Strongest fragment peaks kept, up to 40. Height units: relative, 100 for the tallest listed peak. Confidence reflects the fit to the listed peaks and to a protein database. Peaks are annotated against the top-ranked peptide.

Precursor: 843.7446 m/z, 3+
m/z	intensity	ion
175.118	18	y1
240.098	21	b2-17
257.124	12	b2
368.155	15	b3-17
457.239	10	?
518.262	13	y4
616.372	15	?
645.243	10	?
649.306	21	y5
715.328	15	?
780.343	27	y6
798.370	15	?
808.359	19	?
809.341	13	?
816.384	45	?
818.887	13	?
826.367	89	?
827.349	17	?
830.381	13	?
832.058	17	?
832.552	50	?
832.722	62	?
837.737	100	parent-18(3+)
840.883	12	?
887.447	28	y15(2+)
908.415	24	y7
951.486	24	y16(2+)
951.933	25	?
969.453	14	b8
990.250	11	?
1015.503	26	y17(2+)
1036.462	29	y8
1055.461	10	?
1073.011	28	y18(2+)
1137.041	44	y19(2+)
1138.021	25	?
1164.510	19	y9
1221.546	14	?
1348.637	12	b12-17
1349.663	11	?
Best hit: QQQDQQGRPLSVQQQMMQQSR (fairly confident, 90%)
PTMs: none | Monoisotopic mass: 2528.1972 Da | Mass error: +5.8 ppm | Explained intensity: 48% | Protein match: Trinucleotide repeat-containing gene 6A protein (Tnrc6a, Q3UHK8) | Stretches of unproven order: G7-R8, P9-V12, Q18-S20

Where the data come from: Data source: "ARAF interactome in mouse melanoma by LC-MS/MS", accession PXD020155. Sample: Mus musculus. The proteins underwent trypsin digestion. Recorded with HCD fragmentation (instrument: Q Exactive HF-X).